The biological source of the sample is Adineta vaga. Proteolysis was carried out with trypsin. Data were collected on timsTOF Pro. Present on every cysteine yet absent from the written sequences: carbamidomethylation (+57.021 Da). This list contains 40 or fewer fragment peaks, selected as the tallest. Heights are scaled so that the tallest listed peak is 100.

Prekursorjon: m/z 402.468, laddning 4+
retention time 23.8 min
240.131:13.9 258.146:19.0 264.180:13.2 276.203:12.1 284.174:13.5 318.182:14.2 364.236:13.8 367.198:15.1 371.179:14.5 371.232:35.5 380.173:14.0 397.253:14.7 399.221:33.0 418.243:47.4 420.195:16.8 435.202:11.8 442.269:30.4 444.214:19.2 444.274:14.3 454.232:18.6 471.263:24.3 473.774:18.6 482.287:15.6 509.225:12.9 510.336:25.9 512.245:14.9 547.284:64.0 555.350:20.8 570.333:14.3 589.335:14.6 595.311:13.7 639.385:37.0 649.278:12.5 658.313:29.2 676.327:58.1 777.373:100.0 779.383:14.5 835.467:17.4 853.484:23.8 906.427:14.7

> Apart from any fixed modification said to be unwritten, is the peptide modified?
None.

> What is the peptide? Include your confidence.
LKELAFQTEEDRK
Est. probability: 0.99

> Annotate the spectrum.
| m/z | ion |
|---|---|
| 418.243 | y3 |
| 547.284 | y4 |
| 676.327 | y5 |
| 777.373 | y6 |
| 371.232 | b3 |
| 555.350 | b5 |
| 595.311 | b10^2 |
| 658.313 | y5-H2O |
| 444.214 | y7-H2O^2 |
| 258.146 | int. KE |
| 442.269 | int. KELA |

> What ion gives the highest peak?
The identity of the m/z 777.373 peak is y6: the last 6 residues (TEEDRK), charge 1+.